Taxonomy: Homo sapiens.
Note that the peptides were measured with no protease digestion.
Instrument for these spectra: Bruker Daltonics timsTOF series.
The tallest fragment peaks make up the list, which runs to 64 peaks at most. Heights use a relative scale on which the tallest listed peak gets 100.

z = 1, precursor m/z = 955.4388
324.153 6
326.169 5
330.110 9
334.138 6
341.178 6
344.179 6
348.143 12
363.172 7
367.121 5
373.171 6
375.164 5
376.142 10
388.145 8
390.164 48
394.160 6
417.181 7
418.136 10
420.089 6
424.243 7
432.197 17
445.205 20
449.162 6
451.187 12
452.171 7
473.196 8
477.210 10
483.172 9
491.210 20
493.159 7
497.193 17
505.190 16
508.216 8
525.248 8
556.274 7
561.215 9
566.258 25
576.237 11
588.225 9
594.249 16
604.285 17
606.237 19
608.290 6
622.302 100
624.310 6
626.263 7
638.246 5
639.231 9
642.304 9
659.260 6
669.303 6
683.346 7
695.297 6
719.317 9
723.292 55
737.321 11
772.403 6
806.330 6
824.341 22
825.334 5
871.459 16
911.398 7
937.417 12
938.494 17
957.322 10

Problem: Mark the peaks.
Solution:
| m/z | ion |
|---|---|
| 525.248 | y4 |
| 622.302 | y5 |
| 737.321 | y6 |
| 334.138 | b3 |
| 594.249 | b5 |
| 723.292 | b6 |
| 824.341 | b7 |
| 344.179 | y3-H2O |
| 604.285 | y5-H2O |
| 719.317 | y6-H2O |
| 576.237 | b5-H2O |
| 806.330 | b7-H2O |
| 566.258 | a5 |
| 695.297 | a6 |
| 937.417 | prec-H2O |
| 376.142 | int(DPY) |
| 390.164 | int(PYE) |
| 394.160 | int(YET) |
| 491.210 | int(PYET) |
| 505.190 | int(DPYE) |
| 825.334 | b7 isotope |

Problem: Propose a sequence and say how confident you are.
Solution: AFDPYETL [high]

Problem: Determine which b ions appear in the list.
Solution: b3, b5, b6 and b7.

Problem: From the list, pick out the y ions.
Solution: y4, y5 and y6.

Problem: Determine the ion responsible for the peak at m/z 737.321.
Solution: The m/z 737.321 peak is y6, meaning the last 6 residues (DPYETL), charge 1+.

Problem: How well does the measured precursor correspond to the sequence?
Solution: The mass error is -2.0 ppm, as the calculated m/z is 955.4407.